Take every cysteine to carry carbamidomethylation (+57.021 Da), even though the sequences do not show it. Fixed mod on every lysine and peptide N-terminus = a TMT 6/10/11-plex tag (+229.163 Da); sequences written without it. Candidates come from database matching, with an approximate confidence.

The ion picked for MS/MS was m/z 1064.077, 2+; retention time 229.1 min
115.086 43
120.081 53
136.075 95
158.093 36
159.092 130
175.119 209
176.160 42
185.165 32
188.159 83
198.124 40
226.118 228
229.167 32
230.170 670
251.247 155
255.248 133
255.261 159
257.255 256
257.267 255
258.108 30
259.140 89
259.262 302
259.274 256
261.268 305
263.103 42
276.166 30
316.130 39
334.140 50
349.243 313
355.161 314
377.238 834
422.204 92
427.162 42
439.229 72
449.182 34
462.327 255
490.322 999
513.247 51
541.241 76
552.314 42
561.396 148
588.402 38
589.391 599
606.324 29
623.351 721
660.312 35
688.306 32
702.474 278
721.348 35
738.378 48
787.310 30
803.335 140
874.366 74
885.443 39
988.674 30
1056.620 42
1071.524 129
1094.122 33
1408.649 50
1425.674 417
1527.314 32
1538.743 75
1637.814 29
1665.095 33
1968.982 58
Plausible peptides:
1) FLVIPQEWFDALYTR (prob. 0.99)
Elemental formula: C101[13C]4H152N21[15N]O25 | Share of listed intensity explained: 74% | Backbone bonds with an ion: 12 of 14 | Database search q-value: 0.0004 | Residues whose order the peaks leave open: P5-E7
Fragment annotation:
120.081,Imm-F
136.075,Imm-Y
158.093,y1-NH3
159.092,Imm-W
175.119,y1
198.124,internal PQ-CO
226.118,internal PQ
230.170,tag ion
258.108,internal QE
259.140,y2-NH3
263.103,internal FD
276.166,y2
316.130,internal EW
334.140,internal FDA
349.243,a1
355.161,internal PQE
377.238,b1
422.204,y3-NH3
439.229,y3
449.182,internal WFD
462.327,a2
490.322,b2
541.241,internal PQEW
552.314,y4
561.396,a3
589.391,b3
606.324,y5-NH3
623.351,y5
688.306,internal PQEWF
702.474,b4
721.348,y6-NH3
738.378,y6
803.335,internal PQEWFD
885.443,y7
1056.620,b7
1071.524,y8
1408.649,y11-NH3
1425.674,y11

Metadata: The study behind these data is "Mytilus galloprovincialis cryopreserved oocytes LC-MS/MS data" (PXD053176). The biological material was derived from Mytilus galloprovincialis. Conditions of this sample: material: oocytes; multiplexed conditions: seawater control, DMSO 1.5 M, ethylene glycol 1.5 M, each cryoprotectant with flash freezing or monitored slow freezing; fraction: 8. Digestion: trypsin. Measured on LTQ Orbitrap Elite.